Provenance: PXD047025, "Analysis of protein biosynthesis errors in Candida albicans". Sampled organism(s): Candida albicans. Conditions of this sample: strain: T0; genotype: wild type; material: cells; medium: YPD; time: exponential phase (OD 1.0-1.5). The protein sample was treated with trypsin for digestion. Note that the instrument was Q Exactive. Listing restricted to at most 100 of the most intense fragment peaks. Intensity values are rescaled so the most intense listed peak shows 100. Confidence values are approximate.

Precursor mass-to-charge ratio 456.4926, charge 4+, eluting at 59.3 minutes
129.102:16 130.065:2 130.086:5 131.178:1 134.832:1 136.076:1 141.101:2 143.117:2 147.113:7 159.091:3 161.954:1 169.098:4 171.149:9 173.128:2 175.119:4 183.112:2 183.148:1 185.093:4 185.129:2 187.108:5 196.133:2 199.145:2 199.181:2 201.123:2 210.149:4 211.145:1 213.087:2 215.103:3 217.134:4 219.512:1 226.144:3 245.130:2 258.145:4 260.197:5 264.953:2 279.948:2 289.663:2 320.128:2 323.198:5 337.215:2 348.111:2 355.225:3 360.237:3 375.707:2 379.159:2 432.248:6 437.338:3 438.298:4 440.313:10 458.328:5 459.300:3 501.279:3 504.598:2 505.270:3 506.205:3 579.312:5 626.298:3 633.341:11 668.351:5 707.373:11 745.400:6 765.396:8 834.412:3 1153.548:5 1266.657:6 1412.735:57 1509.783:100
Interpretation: VVDPFTRKDWFD(+57.02)IK
Confidence: fairly confident, 90%
PTMs: carbamidomethylation on D12 | Formula: C86H127N21O23 | Matched intensity: 66% | Neutral mass: 1821.941 Da | Residues whose order the peaks leave open: T6-D9
Annotated peaks: y11 (1509.783); y10 (1412.735); y1-18 (129.102); y9(2+) (633.341); a2 (171.149); y5 (765.396); y1 (147.113); PFTRKD internal (745.400); y3 (432.248); y4 (579.312); y1-17 (130.086); VD-28 internal (187.108); y2 (260.197); PF-28 internal (217.134); DP-28 internal (185.093); TRKD internal (501.279); imm(W) (159.091); VD internal (215.103); WFD(+57.02) internal (506.205); DP internal (213.087); b2 (199.145); PF internal (245.130)